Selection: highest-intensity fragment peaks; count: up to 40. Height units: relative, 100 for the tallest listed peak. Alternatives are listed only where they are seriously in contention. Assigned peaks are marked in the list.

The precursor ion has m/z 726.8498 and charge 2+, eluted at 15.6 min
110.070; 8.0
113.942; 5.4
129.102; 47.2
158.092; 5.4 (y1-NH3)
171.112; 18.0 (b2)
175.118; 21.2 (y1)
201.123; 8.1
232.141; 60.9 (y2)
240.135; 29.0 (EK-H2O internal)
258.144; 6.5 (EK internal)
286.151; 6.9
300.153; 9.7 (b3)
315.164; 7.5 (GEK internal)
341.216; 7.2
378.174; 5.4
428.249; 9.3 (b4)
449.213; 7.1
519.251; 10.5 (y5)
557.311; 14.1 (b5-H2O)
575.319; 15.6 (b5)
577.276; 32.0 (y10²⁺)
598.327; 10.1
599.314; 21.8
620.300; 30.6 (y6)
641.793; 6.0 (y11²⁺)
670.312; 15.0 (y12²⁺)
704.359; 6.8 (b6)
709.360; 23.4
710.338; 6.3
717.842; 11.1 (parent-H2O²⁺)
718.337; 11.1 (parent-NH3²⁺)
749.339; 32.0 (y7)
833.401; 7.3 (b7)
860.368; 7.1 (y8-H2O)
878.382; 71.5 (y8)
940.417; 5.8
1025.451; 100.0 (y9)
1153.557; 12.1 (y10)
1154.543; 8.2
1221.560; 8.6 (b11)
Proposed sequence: LGEKFEETTADGR [99%]
Modifications: none; Mass error: -2.9 ppm; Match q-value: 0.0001; Protein match: Fatty acid-binding protein 5 (FABP5, P55052); Position in protein: 69-81

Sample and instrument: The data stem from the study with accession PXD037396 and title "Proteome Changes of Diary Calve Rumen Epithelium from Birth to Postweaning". Organism: Bos taurus. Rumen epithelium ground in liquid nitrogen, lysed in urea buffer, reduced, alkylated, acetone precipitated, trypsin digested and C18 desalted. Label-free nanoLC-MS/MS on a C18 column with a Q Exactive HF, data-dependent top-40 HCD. Conditions of this sample: strain: Holstein; material: rumen epithelium. The protease used was trypsin. MS instrument: Q Exactive HF | fragmentation: HCD.